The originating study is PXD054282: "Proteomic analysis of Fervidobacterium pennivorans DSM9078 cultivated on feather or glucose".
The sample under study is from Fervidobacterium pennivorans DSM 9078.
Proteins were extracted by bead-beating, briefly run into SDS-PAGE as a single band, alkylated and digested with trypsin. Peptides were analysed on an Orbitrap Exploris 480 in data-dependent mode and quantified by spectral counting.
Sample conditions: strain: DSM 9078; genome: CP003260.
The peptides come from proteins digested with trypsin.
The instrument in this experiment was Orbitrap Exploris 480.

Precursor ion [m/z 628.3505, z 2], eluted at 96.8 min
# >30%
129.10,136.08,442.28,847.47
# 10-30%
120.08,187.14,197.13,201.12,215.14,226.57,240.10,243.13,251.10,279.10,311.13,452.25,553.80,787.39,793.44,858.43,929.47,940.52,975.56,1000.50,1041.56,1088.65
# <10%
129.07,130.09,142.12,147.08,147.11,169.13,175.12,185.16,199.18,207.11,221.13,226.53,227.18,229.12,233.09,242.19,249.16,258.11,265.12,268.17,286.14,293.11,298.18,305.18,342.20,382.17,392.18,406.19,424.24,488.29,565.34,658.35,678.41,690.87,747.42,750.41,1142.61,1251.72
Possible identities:
* LTTFDLLFGTK: high
Mods: none | Theoretical neutral mass: 1254.6860 Da | Error: +0.4 ppm | Bonds covered: 9 of 10 | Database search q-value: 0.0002 | Source protein: histidine kinase (Ferpe_1932, H9UEN8) | Position in protein: 102-112 | Measured neutral mass: 1254.686 Da
Labelled peaks:
imm. F: 120.08
y1-H2O: 129.10
y1-NH3: 130.09
y1: 147.11
a2: 187.14
b2-H2O: 197.13
b2: 215.14
b3-H2O: 298.18
y3: 305.18
internal DLL: 342.20
y4: 452.25
y5: 565.34
y6: 678.41
y7: 793.44
y8: 940.52
y9: 1041.56
y10: 1142.61
Probably co-isolated: YDLLEYLKPGIELYR, 3+, precursor 629.01. Ions: y1 175.12, b2 279.10, b3 392.18, y6 750.41, y7 847.47, y8 975.56, y9 1088.65